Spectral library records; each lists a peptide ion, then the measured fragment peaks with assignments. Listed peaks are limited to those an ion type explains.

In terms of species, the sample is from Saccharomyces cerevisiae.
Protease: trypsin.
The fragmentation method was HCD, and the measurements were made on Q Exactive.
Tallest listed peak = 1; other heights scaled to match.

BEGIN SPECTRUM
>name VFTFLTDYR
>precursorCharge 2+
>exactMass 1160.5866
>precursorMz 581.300
MZ                    relative abundance    Ion
120.080               0.749                 imm F
136.075               0.095                 imm Y
158.092               0.038                 y1-17
175.118               0.104                 y1
219.148               0.632                 a2
221.127               0.233                 int FT-28
231.111               0.084                 int FT-18
233.163               0.083                 int FL-28
247.143               0.211                 b2
249.122               0.139                 int FT
261.157               0.035                 int FL
321.153               0.064                 y2-17
330.179               0.099                 b3-18
338.180               1.000                 y2
344.195               0.018                 int TFL-18
348.189               0.079                 b3
362.205               0.035                 int TFL
436.181               0.029                 y3-17
453.207               0.048                 y3
522.758               0.042                 y8-18^2
537.227               0.013                 y4-17
554.254               0.209                 y4
667.338               0.373                 y5
797.382               0.014                 y6-17
814.405               0.291                 y6
897.443               0.016                 y7-18
915.452               0.598                 y7
1044.510              0.042                 y8-18
1062.516              0.075                 y8
END SPECTRUM
Estimated confidence: 99%

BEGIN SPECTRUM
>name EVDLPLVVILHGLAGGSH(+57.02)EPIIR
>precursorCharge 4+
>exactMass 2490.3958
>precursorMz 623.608
MZ                    relative abundance    Ion
175.118               0.208                 y1
201.122               1.000                 a2
211.106               0.327                 b2-18
310.211               0.418                 int PLV
326.132               0.652                 b3-18
409.276               0.309                 int PLVV
498.336               0.765                 y4
522.361               0.126                 int PLVVI
627.380               0.151                 y5
632.342               0.140                 y12^2
679.062               0.431                 y19^3
700.870               0.387                 y13^2
701.371               0.457                 y13^2 13C
757.408               0.170                 y14^2
813.958               0.265                 y15^2
821.457               0.098                 y6
863.490               0.596                 y16^2
913.018               0.383                 y17^2
913.524               0.559                 y17^2 13C
969.564               0.118                 y18^2
1018.089              0.162                 y19^2
1206.645              0.131                 y11
1263.686              0.118                 y12
END SPECTRUM
Estimated confidence: 85%